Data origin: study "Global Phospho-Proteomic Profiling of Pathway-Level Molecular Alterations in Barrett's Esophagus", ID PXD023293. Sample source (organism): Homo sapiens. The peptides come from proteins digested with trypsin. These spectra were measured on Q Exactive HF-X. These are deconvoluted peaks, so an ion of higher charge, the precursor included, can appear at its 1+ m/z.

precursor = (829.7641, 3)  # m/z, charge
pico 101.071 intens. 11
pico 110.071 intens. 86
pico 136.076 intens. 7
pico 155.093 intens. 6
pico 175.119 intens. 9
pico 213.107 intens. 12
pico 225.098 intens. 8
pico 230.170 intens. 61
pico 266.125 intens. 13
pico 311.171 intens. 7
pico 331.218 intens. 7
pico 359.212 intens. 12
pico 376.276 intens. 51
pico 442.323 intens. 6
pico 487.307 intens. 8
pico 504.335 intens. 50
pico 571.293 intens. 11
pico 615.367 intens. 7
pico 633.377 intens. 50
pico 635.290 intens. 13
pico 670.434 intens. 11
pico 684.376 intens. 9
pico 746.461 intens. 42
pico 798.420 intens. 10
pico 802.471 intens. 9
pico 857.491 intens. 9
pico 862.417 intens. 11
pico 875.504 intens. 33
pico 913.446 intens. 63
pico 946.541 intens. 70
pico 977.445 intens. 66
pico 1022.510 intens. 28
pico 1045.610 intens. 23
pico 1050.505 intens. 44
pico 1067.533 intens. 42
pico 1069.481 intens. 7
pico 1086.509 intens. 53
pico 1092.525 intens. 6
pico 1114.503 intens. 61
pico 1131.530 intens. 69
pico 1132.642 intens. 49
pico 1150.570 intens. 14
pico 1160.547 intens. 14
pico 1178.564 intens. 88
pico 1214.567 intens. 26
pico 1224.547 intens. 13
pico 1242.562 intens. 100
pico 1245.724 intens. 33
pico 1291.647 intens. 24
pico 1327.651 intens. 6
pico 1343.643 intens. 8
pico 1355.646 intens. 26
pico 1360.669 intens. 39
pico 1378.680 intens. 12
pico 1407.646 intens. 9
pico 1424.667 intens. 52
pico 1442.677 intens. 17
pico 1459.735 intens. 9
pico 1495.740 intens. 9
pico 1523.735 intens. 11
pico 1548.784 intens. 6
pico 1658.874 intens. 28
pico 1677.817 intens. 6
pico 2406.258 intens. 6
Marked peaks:
- immonium Q, 101.07
- immonium H, 110.07
- intact tag, 230.17
- internal HQ, 266.13
- a1, 331.22
- b1, 359.21
- y1, 376.28
- y2-NH3, 487.31
- y2, 504.34
- b3-CH4SO, 571.29
- y3-H2O, 615.37
- y3, 633.38
- b3, 635.29
- b4-CH4SO, 684.38
- y4, 746.46
- b5-CH4SO, 798.42
- y5-H2O, 857.49
- b5, 862.42
- y5, 875.50
- b6-CH4SO, 913.45
- y6, 946.54
- b6, 977.45
- y7, 1045.61
- b7-CH4SO, 1050.51
- a7, 1086.51
- b7, 1114.50
- y8, 1132.64
- b8-CH4SO, 1178.56
- a8, 1214.57
- b8-H2O, 1224.55
- b8, 1242.56
- y9, 1245.72
- b9-CH4SO, 1291.65
- a9, 1327.65
- b9, 1355.65
- b10-CH4SO, 1378.68
- b10-H2O, 1424.67
- b10, 1442.68
- b11-H2O, 1523.74
- b12-CH4SO, 1548.78
- b13-CH4SO, 1677.82
Peptide call: (+229.16)-EM(+15.99)EINDHQLSVAELEQK(+229.16) [99%]
PTMs: a TMT 6/10/11-plex tag on the N-terminus, oxidation on M2 and a TMT 6/10/11-plex tag on K17 | Chemical formula: C100[13C]8H177N25[15N]2O37S | Monoisotopic mass: 2486.2728 Da | Matched intensity: 79% | Bonds covered: 14 of 16 | Taxon: Homo sapiens